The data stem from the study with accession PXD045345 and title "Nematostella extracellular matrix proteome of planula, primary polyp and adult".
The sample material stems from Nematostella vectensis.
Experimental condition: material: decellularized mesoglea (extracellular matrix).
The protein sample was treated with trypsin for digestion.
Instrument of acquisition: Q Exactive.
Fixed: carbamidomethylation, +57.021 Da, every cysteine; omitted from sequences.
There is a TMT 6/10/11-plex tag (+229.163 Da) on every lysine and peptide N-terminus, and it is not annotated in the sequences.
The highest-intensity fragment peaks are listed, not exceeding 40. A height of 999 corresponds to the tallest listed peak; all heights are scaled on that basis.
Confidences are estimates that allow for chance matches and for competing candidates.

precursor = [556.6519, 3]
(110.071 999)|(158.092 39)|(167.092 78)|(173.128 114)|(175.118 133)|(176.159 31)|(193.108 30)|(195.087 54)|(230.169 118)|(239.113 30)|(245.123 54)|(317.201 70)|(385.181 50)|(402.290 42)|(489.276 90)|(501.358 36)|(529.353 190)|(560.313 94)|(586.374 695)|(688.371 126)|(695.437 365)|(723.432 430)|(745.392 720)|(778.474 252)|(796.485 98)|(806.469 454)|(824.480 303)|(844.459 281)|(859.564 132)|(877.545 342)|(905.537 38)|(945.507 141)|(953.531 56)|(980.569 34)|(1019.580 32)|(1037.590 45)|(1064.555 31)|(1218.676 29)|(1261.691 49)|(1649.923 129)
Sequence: SLVGHTVGGAAGAVSR (0.99)
Molecular formula: C68[13C]4H123N22[15N]O22 | Monoisotopic mass: 1666.9318 Da | Precursor mass error: +1.3 ppm | Bond coverage: 11 of 15 | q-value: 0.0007 | Protein match: Tudor domain-containing protein (NEMVEDRAFT_v1g246510, A7SP53) | Residues: 3325-3340 | Species: Nematostella vectensis | Order not fixed by the main ion series: L2-V3, G12-S15
Labelled peaks: 110.071 Imm-H, 158.092 y1-17, 167.092 internal-GH-28, 175.118 y1, 195.087 internal-GH, 230.169 tag ion, 239.113 internal-HT, 245.123 y2-17, 317.201 b1, 402.290 a2, 489.276 y5, 501.358 a3, 529.353 b3, 560.313 y6, 586.374 b4, 688.371 y8, 695.437 a5, 723.432 b5, 745.392 y9, 796.485 a6, 806.469 b6-18, 824.480 b6, 844.459 y10, 905.537 b7-18, 945.507 y11, 980.569 b8, 1019.580 b9-18, 1037.590 b9, 1064.555 y12-18, 1218.676 b12-18